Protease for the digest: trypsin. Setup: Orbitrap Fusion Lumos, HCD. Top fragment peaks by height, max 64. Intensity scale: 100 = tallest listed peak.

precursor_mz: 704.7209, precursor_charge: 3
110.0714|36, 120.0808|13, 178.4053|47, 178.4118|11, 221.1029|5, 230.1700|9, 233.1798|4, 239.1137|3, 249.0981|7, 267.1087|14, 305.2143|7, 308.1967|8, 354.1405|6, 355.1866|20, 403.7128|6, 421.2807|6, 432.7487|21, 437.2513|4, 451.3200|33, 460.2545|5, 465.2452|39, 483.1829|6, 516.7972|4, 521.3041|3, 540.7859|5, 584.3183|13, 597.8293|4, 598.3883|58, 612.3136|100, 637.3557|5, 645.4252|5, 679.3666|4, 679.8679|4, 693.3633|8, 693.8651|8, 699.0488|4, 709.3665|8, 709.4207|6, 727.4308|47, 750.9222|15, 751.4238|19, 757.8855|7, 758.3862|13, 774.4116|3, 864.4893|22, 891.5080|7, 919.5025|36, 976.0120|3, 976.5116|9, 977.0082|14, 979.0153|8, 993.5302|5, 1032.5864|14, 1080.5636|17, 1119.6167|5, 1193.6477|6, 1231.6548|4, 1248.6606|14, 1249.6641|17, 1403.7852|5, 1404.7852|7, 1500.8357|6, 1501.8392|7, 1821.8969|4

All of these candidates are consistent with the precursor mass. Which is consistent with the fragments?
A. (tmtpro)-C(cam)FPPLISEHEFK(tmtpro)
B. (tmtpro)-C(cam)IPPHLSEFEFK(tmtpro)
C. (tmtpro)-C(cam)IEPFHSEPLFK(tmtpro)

A, that is, (tmtpro)-C(cam)FPPLISEHEFK(tmtpro).

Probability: 99%
Fragment annotation: y1 451.3200, y2 598.3883, y3 727.4308, y4 864.4893, y4^2 432.7487, y5 993.5302, y6 1080.5636, y6^2 540.7859, y7 1193.6477, y9 1403.7852, y10 1500.8357, y10^2 750.9222, b1 465.2452, b2 612.3136, b3 709.3665, b5 919.5025, b6 1032.5864, b7 1119.6167, b8 1248.6606, b9^2 693.3633, b10^2 757.8855, y3-H2O 709.4207, y5-NH3 976.5116, a1 437.2513, a2 584.3183, a5 891.5080, p-NH3^3 699.0488, EH-CO internal 239.1137, EH-H2O internal 249.0981, EH internal 267.1087, PPL internal 308.1967, SEH internal 354.1405, PPLI internal 421.2807, SEHE internal 483.1829, PPLISE internal 637.3557, H immonium 110.0714, F immonium 120.0808, cleaved tag 305.2143, b9^2 13C 693.8651, y10^2 13C 751.4238, b10^2 13C 758.3862, b8 13C 1249.6641, y9 13C 1404.7852, y10 13C 1501.8392